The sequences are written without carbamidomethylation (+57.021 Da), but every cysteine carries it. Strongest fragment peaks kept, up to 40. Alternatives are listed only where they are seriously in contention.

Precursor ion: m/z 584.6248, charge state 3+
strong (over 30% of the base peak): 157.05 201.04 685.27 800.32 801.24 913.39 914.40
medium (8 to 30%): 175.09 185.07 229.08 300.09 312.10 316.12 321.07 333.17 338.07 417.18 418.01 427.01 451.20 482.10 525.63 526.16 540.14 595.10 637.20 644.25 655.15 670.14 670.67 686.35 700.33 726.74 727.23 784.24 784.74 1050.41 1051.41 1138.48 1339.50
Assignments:
- 157.05: a2 or y1-H2O
- 175.09: y1
- 185.07: b2
- 300.09: b3
- 321.07: y2-NH3
- 338.07: y2
- 451.20: y3
- 526.16: y8(2+)
- 670.67: y11(2+)
- 685.27: y5
- 686.35: y5 M+1
- 727.23: y12(2+)
- 784.74: y13(2+)
- 800.32: y6
- 801.24: y6 M+1
- 913.39: y7
- 914.40: y7 M+1
- 1050.41: y8
- 1051.41: y8 M+1
- 1138.48: b11
- 1339.50: y11
Possible peptides:
1) AIDIDSSHIDAYIYR [secure, 99%]
Elemental formula: C78H118N20O26
Calculated monoisotopic mass: 1750.8526 Da
Error: -0.0 ppm
Explained intensity: 66%
Bond coverage: 11 of 14
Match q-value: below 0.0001
Source protein: 1-deoxy-D-xylulose 5-phosphate reductoisomerase (dxr, Q119E5)
Residues: 462-476
Precursor neutral mass: 1750.853 Da
Order not fixed by the main ion series: A1-I2, D5-S7

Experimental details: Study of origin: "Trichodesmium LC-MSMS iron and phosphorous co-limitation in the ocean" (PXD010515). Origin (species): Trichodesmium erythraeum IMS101. Recorded for this sample: strain: IMS101. Cleavage enzyme: trypsin. The peptides were measured on Orbitrap Fusion. Fragment masses are of low resolution, good to about 0.5 m/z.